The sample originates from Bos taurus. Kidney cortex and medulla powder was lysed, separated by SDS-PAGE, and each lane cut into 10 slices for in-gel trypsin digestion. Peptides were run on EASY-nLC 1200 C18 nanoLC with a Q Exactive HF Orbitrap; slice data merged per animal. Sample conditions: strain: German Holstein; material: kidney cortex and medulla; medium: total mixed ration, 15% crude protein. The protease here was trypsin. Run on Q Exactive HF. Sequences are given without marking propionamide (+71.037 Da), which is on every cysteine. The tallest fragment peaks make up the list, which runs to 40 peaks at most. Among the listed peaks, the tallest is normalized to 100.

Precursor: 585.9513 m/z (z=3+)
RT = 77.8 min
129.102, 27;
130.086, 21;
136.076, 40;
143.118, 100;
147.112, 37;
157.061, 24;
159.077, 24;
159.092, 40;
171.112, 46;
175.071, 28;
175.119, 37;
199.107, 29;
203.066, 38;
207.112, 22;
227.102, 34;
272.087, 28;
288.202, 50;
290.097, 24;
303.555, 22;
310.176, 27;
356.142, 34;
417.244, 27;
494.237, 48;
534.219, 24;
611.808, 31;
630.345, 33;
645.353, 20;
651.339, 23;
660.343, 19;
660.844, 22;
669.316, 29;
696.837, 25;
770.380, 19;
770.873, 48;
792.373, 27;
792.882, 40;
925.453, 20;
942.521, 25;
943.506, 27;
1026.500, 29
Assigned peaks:
147.112: y1 +K
310.176: y2 +Y
925.453: y6
1026.500: y7 +T
660.343: y10^2+ +PPV
203.066: b2 +SD
290.097: b3 +S
534.219: b5 +FP
129.102: y1-H2O
130.086: y1-NH3
494.237: y3-H2O
651.339: y10-H2O^2+
272.087: b3-H2O
175.071: a2
136.076: imm(Y)
159.092: imm(W)
660.844: y10^2+ isotope
Best match: SDSFPPVTNWLW[Oxidation]YK (prob. 35%) or SDSFPPVTNW[Oxidation]LWYK (prob. 35%)
The doubt is over which residue is modified.
Neutral mass: 1754.832 Da